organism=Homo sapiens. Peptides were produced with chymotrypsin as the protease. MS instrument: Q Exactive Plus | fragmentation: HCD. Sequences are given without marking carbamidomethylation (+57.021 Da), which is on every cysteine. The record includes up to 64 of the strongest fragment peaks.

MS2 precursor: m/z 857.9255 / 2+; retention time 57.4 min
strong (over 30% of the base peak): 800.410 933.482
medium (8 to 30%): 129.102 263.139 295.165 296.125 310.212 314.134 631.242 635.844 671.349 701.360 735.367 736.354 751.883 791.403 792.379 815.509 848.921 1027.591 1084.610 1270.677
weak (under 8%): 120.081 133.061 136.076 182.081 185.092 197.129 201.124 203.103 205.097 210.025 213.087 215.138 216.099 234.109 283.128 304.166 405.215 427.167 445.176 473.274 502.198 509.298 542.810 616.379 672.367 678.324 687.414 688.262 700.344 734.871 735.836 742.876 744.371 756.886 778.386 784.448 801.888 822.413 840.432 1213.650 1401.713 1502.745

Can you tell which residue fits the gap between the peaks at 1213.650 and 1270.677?
The difference is 57.027, which corresponds to glycine (G), residue mass 57.021.

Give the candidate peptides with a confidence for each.
1. DPTMGEGPDKARSQLL (0.99)

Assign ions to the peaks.
185.092 is a_2 | 213.087 is b_2 | 216.099 is int(SQ) | 296.125 is b_3-H2O | 314.134 is b_3 | 427.167 is b_4-H2O | 445.176 is b_4 | 502.198 is b_5 | 542.810 is y_10^2+ | 616.379 is y_5 | 631.242 is b_6 | 635.844 is y_12^2+ | 687.414 is y_6 | 688.262 is b_7 | 701.360 is y_13^2+ | 735.836 is b_14^2+ | 742.876 is y_14-H2O^2+ | 751.883 is y_14^2+ | 791.403 is y_15-H2O^2+ | 792.379 is b_15^2+ | 800.410 is y_15^2+ | 815.509 is y_7 | 848.921 is precursor-H2O^2+ | 1027.591 is y_9 | 1084.610 is y_10 | 1213.650 is y_11 | 1270.677 is y_12 | 1401.713 is y_13 | 1502.745 is y_14

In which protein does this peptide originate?
Syntaxin-binding protein 1 (STXBP1, P61764), residues 216 to 231.